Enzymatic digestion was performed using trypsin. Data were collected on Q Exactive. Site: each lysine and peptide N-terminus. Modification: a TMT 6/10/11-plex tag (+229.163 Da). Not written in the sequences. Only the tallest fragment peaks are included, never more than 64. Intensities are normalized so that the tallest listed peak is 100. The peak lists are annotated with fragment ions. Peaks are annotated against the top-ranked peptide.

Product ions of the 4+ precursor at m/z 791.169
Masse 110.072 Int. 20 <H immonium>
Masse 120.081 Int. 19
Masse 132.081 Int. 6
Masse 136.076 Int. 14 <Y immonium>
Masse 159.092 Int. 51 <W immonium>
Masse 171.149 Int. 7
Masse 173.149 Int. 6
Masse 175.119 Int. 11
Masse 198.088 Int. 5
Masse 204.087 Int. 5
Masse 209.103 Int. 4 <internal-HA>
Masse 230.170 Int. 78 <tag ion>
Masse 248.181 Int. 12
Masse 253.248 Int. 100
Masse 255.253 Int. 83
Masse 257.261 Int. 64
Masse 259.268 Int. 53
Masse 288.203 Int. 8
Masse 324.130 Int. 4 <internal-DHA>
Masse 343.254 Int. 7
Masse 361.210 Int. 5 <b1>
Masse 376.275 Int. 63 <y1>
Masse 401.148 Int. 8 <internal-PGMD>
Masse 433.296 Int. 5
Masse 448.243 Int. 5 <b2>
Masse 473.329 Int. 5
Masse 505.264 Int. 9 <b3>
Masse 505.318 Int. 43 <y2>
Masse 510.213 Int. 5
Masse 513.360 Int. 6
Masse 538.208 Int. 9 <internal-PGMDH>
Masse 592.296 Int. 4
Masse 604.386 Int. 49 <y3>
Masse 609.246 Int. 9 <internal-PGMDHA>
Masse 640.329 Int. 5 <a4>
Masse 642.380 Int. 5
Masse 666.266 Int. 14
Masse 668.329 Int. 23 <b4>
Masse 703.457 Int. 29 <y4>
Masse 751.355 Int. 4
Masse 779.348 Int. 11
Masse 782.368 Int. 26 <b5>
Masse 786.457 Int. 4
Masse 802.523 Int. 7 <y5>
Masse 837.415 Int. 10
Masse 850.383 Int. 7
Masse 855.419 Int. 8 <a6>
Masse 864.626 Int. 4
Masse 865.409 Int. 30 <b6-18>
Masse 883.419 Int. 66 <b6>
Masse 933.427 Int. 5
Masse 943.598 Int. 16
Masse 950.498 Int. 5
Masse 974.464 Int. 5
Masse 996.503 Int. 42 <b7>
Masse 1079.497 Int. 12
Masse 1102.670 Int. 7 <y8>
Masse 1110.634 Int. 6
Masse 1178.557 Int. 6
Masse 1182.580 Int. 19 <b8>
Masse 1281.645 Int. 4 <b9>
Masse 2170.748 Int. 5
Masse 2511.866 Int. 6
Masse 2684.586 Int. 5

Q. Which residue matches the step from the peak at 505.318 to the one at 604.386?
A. gap=99.068; residue=valine (V); residue mass=99.068

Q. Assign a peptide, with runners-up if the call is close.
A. MSGYNTLWVPGMDHAGIATQVVVEK (prob. 99%)

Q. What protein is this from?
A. Valine--tRNA ligase, mitochondrial (KIW84_065453, A0A9D4WEE0, Pisum sativum), residues 159 to 183.

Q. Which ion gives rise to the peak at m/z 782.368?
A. The signal at m/z 782.368 is annotated b5: the first 5 residues (MSGYN), charge 1+.

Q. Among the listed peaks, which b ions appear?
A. b1, b2, b3, b4, b5, b6, b7, b8 and b9.